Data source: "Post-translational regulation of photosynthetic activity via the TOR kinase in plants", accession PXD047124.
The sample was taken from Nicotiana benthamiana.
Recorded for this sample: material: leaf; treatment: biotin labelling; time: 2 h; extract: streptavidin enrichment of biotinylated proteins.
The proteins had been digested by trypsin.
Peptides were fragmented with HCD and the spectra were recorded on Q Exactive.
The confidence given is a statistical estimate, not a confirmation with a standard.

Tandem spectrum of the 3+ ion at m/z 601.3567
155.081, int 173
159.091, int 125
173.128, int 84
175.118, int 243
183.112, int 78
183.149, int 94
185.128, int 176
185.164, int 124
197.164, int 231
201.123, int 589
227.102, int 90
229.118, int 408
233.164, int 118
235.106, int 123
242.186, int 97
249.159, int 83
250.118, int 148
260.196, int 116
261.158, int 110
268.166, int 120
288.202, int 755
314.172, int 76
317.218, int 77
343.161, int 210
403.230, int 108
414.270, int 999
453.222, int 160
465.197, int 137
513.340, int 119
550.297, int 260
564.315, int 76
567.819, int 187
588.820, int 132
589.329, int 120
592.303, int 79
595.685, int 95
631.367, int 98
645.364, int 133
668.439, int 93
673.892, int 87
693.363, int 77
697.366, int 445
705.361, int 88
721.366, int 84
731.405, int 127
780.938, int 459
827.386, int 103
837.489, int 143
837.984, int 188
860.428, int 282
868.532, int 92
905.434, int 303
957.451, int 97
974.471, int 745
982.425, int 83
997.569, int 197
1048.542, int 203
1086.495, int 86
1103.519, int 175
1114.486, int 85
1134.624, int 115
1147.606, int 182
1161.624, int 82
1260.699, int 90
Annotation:
- y2, 260.196
- y3, 317.218
- y4, 414.270
- y5, 513.340
- y8, 868.532
- y9, 997.569
- y10, 1134.624
- y10++, 567.819
- y12++, 673.892
- y13++, 731.405
- y14++, 780.938
- y15++, 837.489
- b2, 242.186
- b6, 668.439
- b10++, 588.820
- b11++, 645.364
- precursor-NH3+++, 595.685
- int. PGI, 268.166
- int. VDV, 314.172
- y15++ iso1, 837.984
Call: KIVDVLHEQNIVPGIK
Est. probability: 0.99
Mods: none; Molecular formula: C82H140N22O23; Calculated monoisotopic mass: 1801.0462 Da; Intensity explained: 31%; Bonds covered: 12 of 15; Measured neutral mass: 1801.048 Da